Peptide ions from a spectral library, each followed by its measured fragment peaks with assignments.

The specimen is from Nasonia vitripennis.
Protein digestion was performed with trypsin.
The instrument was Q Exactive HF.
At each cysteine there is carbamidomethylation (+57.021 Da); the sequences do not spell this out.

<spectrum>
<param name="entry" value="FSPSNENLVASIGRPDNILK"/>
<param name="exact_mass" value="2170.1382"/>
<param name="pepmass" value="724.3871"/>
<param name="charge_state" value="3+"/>
<x>157.096 162.091 185.092 185.165 200.139 201.123 207.112 213.159 235.107 249.159 260.197 276.165 277.154 299.135 487.321 491.227 641.877 646.351 652.251 653.252 698.428 722.293 755.432 782.884 819.964 821.355 822.369 823.361 876.982 912.523 920.497 925.981 969.023 970.420 1056.468 1057.464 1169.545 1170.546 1183.670 1184.693</x>
<y>176 137 207 138 356 155 481 126 238 910 169 136 846 132 131 544 169 999 155 174 191 248 364 130 146 146 298 397 325 164 607 131 487 360 321 811 191 675 296 162</y>
<ion>"" "" "" "" "" "" "a2" "" "b2" "" "y2" "" "" "int. PSN" "y4" "" "y12^2" "y18^3" "" "" "y13^2" "" "y14^2" "" "y15^2" "" "" "" "y16^2" "y8" "y17^2" "" "y18^2" "" "" "" "" "" "y11" ""</ion>
</spectrum>
Match confidence: 0.99

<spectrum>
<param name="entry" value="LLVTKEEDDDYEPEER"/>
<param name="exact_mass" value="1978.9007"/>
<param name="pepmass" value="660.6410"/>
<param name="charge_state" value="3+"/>
<x>136.076 147.113 157.097 173.128 175.119 187.107 187.144 195.087 199.180 215.138 227.176 243.134 244.165 258.143 265.631 286.139 300.154 304.161 338.181 530.256 546.262 629.341 633.294 642.291 651.328 746.383 747.376 777.317 822.370 827.843 833.421 844.458 846.464 877.370 884.435 920.442 1033.522 1075.567 1158.552 1425.530</x>
<y>665 189 166 101 250 143 176 109 464 177 315 101 185 105 161 378 117 202 109 999 190 108 541 102 140 254 104 117 172 106 356 97 116 196 111 621 165 110 201 138</y>
<ion>"Y immonium" "" "" "" "y1" "" "" "" "a2" "" "b2" "" "" "int. KE" "y4^2" "" "" "y2" "" "y4" "" "" "" "" "" "" "" "y12^2" "y6" "y13^2" "" "" "" "y14^2" "" "" "" "" "b10" "y11"</ion>
</spectrum>
Match confidence: 0.99